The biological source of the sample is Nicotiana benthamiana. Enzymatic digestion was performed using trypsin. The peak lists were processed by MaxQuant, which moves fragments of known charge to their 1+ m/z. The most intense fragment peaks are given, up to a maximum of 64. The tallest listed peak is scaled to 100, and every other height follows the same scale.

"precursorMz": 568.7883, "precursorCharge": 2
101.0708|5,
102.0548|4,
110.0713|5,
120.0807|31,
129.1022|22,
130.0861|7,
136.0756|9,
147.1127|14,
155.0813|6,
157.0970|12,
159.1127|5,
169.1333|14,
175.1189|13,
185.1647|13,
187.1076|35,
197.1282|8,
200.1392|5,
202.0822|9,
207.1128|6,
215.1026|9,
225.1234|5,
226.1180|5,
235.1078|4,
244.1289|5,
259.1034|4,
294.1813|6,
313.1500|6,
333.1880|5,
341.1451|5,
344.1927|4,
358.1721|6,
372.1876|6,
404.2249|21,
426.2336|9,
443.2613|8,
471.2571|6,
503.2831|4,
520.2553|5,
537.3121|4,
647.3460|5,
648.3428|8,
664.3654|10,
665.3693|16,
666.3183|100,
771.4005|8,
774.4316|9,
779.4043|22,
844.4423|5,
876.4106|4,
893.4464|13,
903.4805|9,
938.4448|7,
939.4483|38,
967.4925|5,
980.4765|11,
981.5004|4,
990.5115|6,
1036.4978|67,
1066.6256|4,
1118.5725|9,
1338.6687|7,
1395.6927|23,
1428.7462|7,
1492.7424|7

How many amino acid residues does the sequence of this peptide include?
11 residues.

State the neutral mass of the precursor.
Take the m/z, subtract 1.00728, multiply what remains by 2, and you get 1135.562 Da.

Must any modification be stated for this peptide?
No.

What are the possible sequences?
#1 VGSNIFDAASR (prob. 99%)

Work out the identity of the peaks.
- 120.08: Imm-F
- 129.10: a2
- 157.10: b2
- 175.12: y1
- 226.12: b3-H2O
- 244.13: b3
- 259.10: internal GSN
- 333.19: y3
- 341.15: b4-NH3
- 358.17: b4
- 372.19: internal GSNI
- 404.22: y4
- 443.26: a5
- 471.26: b5
- 666.32: y6
- 779.40: y7
- 893.45: y8
- 980.48: y9

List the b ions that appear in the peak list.
b2, b3, b4 and b5.

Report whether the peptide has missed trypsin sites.
Count: 0.

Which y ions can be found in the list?
y1, y3, y4, y6, y7, y8 and y9.

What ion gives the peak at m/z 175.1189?
The ion at m/z 175.1189 is y1, corresponding to the last residue (R), charge 1+.